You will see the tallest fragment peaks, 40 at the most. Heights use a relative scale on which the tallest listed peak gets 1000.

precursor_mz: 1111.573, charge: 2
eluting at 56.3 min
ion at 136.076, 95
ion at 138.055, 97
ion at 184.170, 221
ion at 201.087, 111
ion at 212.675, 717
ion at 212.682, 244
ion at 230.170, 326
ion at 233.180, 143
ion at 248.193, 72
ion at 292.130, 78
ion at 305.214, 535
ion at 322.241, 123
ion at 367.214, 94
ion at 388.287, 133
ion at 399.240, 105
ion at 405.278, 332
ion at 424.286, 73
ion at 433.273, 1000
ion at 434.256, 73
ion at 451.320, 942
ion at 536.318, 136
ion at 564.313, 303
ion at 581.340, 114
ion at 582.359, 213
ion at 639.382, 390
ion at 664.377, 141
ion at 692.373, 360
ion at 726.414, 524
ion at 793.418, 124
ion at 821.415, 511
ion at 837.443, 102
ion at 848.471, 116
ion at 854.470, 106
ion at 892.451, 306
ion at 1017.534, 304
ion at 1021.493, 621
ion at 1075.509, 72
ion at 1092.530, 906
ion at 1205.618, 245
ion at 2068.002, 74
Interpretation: [TMTpro]-QMQEAEAIYQSGMK[TMTpro] (very strong, 99%)
Theoretical neutral mass: 2221.1368 Da; Bond coverage: 13 of 13; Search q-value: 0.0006; Observed mass: 2221.131 Da; Residues whose order the peaks leave open: none
Matched peaks:
ion at 136.076, 95 <Y immonium>
ion at 138.055, 97 <unassigned>
ion at 184.170, 221 <unassigned>
ion at 201.087, 111 <EA internal>
ion at 212.675, 717 <unassigned>
ion at 212.682, 244 <unassigned>
ion at 230.170, 326 <unassigned>
ion at 233.180, 143 <unassigned>
ion at 248.193, 72 <unassigned>
ion at 292.130, 78 <YQ internal>
ion at 305.214, 535 <intact tag>
ion at 322.241, 123 <unassigned>
ion at 367.214, 94 <unassigned>
ion at 388.287, 133 <unassigned>
ion at 399.240, 105 <unassigned>
ion at 405.278, 332 <a(1)>
ion at 424.286, 73 <unassigned>
ion at 433.273, 1000 <b(1)>
ion at 434.256, 73 <unassigned>
ion at 451.320, 942 <y(1)>
ion at 536.318, 136 <a(2)>
ion at 564.313, 303 <b(2)>
ion at 581.340, 114 <unassigned>
ion at 582.359, 213 <y(2)>
ion at 639.382, 390 <y(3)>
ion at 664.377, 141 <a(3)>
ion at 692.373, 360 <b(3)>
ion at 726.414, 524 <y(4)>
ion at 793.418, 124 <a(4)>
ion at 821.415, 511 <b(4)>
ion at 837.443, 102 <y(5)-NH3>
ion at 848.471, 116 <unassigned>
ion at 854.470, 106 <y(5)>
ion at 892.451, 306 <b(5)>
ion at 1017.534, 304 <y(6)>
ion at 1021.493, 621 <b(6)>
ion at 1075.509, 72 <b(7)-NH3>
ion at 1092.530, 906 <b(7)>
ion at 1205.618, 245 <b(8)>
ion at 2068.002, 74 <unassigned>

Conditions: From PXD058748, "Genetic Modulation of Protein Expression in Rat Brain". Source organism: Rattus norvegicus. The sample: material: whole brain. Digested with trypsin. These are HCD spectra acquired on Orbitrap Fusion.